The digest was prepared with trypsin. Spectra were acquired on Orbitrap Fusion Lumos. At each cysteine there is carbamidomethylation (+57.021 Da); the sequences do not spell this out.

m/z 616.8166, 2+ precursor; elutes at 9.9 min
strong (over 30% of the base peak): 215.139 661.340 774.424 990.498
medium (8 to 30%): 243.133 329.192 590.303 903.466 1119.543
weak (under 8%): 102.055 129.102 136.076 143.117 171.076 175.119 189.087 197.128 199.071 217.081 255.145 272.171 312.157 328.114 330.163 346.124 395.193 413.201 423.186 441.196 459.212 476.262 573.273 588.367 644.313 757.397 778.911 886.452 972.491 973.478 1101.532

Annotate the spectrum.
ion	m/z
y1+ +R	175.119
y2+ +P	272.171
y3+ +G	329.192
y4+ +F	476.262
y5+ +N	590.303
y6+ +A	661.340
y7+ +L	774.424
y8+ +E	903.466
y9+ +S	990.498
y10+ +E	1119.543
b2+ +LE	243.133
b3+ +S	330.163
b4+ +E	459.212
y2-NH3+	255.145
y5-NH3+	573.273
y6-NH3+	644.313
y7-NH3+	757.397
y9-H2O+	972.491
y9-NH3+	973.478
y10-H2O+	1101.532
b3-H2O+	312.157
b4-H2O+	441.196
a2+	215.139
int(ES-CO)	189.087
int(ES-H2O)	199.071
int(ES)	217.081
int(ESE-H2O)	328.114
int(ESE)	346.124
imm(E)	102.055

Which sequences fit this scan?
LESELANFGPR
Match confidence: high, 99%

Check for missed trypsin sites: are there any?
No missed cleavages.

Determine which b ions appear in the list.
b2, b3 and b4.

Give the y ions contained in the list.
y1, y2, y3, y4, y5, y6, y7, y8, y9 and y10.